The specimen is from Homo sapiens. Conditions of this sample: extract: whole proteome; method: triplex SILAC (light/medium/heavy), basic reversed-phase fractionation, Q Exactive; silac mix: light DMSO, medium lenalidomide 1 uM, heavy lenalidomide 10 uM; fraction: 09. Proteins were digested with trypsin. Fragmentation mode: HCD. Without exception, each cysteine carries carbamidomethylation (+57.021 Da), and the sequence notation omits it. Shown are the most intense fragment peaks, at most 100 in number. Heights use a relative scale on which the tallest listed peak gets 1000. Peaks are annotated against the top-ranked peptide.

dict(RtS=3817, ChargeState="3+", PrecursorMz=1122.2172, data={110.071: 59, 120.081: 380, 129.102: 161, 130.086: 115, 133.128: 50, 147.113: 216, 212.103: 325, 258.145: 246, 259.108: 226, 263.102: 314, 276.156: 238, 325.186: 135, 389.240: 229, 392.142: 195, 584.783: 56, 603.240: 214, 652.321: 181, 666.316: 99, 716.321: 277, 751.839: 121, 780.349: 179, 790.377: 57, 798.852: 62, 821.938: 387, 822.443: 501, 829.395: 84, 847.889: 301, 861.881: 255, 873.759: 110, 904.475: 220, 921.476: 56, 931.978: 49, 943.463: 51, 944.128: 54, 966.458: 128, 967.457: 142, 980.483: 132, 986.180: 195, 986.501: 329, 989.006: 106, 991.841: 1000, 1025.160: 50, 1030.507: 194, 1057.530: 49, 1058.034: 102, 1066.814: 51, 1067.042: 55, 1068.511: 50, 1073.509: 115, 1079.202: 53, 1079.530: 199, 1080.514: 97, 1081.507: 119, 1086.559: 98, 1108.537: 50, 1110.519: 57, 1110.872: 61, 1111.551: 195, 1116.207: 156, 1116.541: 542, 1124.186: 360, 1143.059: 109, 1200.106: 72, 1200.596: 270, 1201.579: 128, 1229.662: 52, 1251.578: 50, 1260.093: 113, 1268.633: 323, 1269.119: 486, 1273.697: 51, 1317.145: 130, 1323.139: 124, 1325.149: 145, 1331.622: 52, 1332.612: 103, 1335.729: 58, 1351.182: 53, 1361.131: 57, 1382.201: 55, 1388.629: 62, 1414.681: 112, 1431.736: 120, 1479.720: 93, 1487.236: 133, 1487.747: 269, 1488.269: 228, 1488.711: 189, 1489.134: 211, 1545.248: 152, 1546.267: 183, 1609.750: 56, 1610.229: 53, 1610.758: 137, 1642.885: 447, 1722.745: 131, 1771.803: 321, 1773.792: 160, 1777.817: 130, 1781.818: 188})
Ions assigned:
147.113	y1
276.156	y2
389.240	y3
1273.697	y12
1642.885	y16
821.938	y16^2
931.978	y18^2
989.006	y19^2
1057.530	y20^2
1143.059	y22^2
1200.106	y23^2
1268.633	y24^2
1325.149	y25^2
1487.236	y28^2
1079.202	y30^3
392.142	b3
603.240	b5
716.321	b6
829.395	b7
966.458	b8
1080.514	b9
1251.578	b11
1388.629	b12
751.839	b13^2
780.349	b14^2
1722.745	b15
861.881	b15^2
1488.711	b28^2
1545.248	b29^2
1609.750	b30^2
129.102	y1-H2O
130.086	y1-NH3
258.145	y2-H2O
980.483	y19-NH3^2
1260.093	y24-NH3^2
259.108	b2-H2O
1479.720	b28-H2O^2
1116.207	p-H2O^3
1116.541	p-NH3^3
212.103	int. PN
263.102	int. FD
325.186	int. PNL
110.071	imm(H)
120.081	imm(F)
822.443	y16^2 iso1
967.457	b8 iso1
1058.034	y20^2 iso1
1487.747	y28^2 iso1
Interpretation: [+42.0106]-SFDPNLLHNNGHNGYPNGTSAALRETGVIEK [99%]
Precursor mass error: +1.9 ppm
Matched intensity: 53%
Protein match: Cold shock domain-containing protein E1 (CSDE1, O75534)
Residues: 2-32
Order not fixed by the main ion series: F2-D3, P4-N5, N10-G11, P16-T19, S20-V28